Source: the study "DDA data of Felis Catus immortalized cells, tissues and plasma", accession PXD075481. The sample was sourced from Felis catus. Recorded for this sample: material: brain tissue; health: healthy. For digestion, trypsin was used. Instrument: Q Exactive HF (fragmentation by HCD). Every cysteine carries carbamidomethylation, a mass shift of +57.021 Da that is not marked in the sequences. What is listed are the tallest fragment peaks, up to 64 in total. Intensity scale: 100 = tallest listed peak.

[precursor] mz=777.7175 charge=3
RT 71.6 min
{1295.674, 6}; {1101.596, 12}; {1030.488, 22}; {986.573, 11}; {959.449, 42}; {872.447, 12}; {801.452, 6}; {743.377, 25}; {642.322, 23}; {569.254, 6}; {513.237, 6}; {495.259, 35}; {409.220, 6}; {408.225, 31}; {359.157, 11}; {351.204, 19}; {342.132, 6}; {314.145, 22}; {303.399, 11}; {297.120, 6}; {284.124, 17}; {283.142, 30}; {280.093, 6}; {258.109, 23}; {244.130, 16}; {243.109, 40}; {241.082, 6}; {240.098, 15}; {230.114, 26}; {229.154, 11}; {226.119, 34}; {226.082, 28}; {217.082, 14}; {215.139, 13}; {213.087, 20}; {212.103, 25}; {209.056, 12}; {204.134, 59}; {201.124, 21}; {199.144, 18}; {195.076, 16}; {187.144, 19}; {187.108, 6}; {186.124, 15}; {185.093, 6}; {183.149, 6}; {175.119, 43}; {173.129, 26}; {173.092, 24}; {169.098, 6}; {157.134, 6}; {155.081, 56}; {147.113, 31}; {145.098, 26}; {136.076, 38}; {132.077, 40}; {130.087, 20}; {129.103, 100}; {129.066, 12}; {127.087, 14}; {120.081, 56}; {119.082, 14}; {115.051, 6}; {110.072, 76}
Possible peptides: {"ATQETIDKTANQASETFSGFGK": "probable"}
Modifications: none
Error: +12.0 ppm
Share of listed intensity explained: 48%
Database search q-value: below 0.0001
Source protein: Adipogenesis regulatory factor (ADIRF, A0ABI7WPW1)
Position in protein: 49-70
Protein's organism: Felis catus
Order taken from the database: A1-T2, Q3-Q12, S14-E15
Fragment ions: 120.081 -> F immonium, 129.103 -> y1-18, 130.087 -> y1-17, 145.098 -> a2, 147.113 -> y1, 155.081 -> b2-18, 173.092 -> b2, 186.124 -> y2-18, 187.108 -> y2-17, 204.134 -> y2, 283.142 -> b3-18, 284.124 -> b3-17, 314.145 -> int(ANQ), 351.204 -> y3, 359.157 -> int(TQE), 408.225 -> y4, 495.259 -> y5, 513.237 -> b5-18, 642.322 -> y6, 743.377 -> y7, 959.449 -> y9, 1030.488 -> y10